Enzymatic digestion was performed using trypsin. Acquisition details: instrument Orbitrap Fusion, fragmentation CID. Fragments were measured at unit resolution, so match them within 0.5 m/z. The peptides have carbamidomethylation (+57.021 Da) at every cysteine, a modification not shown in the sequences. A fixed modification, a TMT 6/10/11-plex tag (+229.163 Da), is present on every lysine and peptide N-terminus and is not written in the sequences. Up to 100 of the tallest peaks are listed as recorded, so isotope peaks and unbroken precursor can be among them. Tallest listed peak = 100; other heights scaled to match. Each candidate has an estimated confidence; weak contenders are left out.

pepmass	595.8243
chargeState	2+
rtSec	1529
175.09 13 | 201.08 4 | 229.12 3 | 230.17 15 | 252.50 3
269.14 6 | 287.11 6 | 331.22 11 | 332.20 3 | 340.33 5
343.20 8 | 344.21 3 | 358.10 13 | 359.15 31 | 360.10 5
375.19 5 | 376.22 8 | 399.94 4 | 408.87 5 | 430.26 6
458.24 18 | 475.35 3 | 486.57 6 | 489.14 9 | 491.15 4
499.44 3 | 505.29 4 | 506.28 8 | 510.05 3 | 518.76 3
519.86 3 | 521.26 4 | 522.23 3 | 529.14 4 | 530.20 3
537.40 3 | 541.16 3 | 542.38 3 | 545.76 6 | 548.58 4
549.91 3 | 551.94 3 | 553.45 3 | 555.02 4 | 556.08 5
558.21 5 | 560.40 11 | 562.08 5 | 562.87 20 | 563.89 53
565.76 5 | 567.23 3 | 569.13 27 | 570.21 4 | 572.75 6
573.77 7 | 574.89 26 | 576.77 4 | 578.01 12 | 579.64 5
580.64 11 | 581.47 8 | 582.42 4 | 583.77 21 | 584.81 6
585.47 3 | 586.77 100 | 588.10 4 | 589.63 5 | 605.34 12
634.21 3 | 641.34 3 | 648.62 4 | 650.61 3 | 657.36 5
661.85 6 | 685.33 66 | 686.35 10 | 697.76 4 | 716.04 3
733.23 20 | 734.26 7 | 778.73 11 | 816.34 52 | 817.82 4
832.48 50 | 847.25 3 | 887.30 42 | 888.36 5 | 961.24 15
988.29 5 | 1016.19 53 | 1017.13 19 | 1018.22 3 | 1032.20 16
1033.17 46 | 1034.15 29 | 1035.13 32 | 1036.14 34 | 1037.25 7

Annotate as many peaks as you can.
mz,ion
175.09,y1
375.19,y3
506.28,y4
605.34,y5
733.23,y6
832.48,y7
359.15,b1
458.24,b2
685.33,b4
816.34,b5
887.30,b6
287.11,y2-17
489.14,y4-17
569.13,b3-17
331.22,a1
430.26,a2
558.21,a3
358.10,y3-17 or y6-18(2+)
586.77,parent-18(2+)
360.10,b1 M+1
570.21,b3-17 M+1
686.35,b4 M+1
734.26,y6 M+1
888.36,b6 M+1

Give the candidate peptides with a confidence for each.
EVQVMAER (99%)

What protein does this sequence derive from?
NACHT, LRR and PYD domains-containing protein 2 (NLRP2, Q9NX02), residues 181 to 188.

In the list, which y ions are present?
y1, y3, y4, y5, y6 and y7.

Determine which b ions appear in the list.
b1, b2, b4, b5 and b6.

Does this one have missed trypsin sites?
The peptide contains none.